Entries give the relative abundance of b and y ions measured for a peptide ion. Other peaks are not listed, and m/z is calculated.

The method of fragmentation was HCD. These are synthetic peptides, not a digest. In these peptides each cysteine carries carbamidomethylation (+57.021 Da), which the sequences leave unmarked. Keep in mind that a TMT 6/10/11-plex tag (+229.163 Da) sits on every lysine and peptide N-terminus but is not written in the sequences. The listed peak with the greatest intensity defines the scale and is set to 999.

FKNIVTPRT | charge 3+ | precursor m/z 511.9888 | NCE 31
[581.37] 999 "b6(2+)"
[481.32] 645 "b4(2+)"
[530.85] 619 "b5(2+)"
[424.77] 329 "b3(2+)"
[579.36] 266 "y8(2+)"
[573.34] 228 "y5"
[367.75] 114 "b2(2+)"
[474.27] 101 "y4"
[800.46] 101 "y7"
[373.22] 89 "y3"
[377.24] 89 "b1"
[686.42] 89 "y6"
[629.90] 63 "b7(2+)"
[120.07] 38 "y1"
[961.62] 13 "b4"
[1060.69] 13 "b5"

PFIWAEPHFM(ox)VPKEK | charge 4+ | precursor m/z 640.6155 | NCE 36
[973.53] 999 "b6"
[480.32] 699 "y4(2+)"
[529.64] 500 "y9(3+)"
[676.90] 480 "y7(2+)"
[587.38] 440 "b3"
[844.49] 440 "b5"
[773.45] 300 "b4"
[497.29] 260 "y8(3+)"
[603.37] 260 "y6(2+)"
[529.85] 230 "y5(2+)"
[604.33] 220 "b8(2+)"
[959.63] 190 "y4"
[793.96] 170 "y9(2+)"
[474.29] 160 "b2"
[745.43] 150 "y8(2+)"
[376.28] 120 "y1"
[505.32] 40 "y2"
[751.38] 40 "b10(2+)"
[1070.59] 40 "b7"
[894.00] 30 "y11(2+)"
[987.04] 30 "y12(2+)"
[1058.70] 30 "y5"
[431.79] 20 "y3(2+)"
[596.34] 20 "y11(3+)"
[658.36] 20 "y12(3+)"
[800.91] 20 "b11(2+)"
[858.48] 20 "y10(2+)"
[1043.58] 10 "y13(2+)"
[1207.65] 10 "b8"

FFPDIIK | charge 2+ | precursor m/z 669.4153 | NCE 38
[377.24] 999 "b1"
[736.39] 829 "b4"
[524.31] 799 "b2"
[814.52] 769 "y5"
[376.28] 659 "y1"
[602.44] 410 "y3"
[489.36] 310 "y2"
[962.55] 260 "b6"
[961.59] 250 "y6"
[849.47] 230 "b5"
[407.77] 50 "y5(2+)"
[717.47] 50 "y4"

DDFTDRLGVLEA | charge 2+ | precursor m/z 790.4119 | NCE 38
[460.22] 999 "b2"
[757.46] 689 "y7"
[823.37] 509 "b5"
[345.20] 480 "b1"
[1120.60] 440 "y10"
[607.29] 310 "b3"
[1235.63] 310 "y11"
[708.34] 270 "b4"
[490.24] 260 "b6(2+)"
[624.82] 250 "b9(2+)"
[745.89] 220 "b11(2+)"
[575.29] 150 "b8(2+)"
[681.37] 140 "b10(2+)"
[219.10] 60 "y2"
[872.48] 60 "y8"
[973.53] 60 "y9"
[332.18] 50 "y3"
[546.78] 40 "b7(2+)"
[601.36] 20 "y6"
[1149.57] 20 "b8"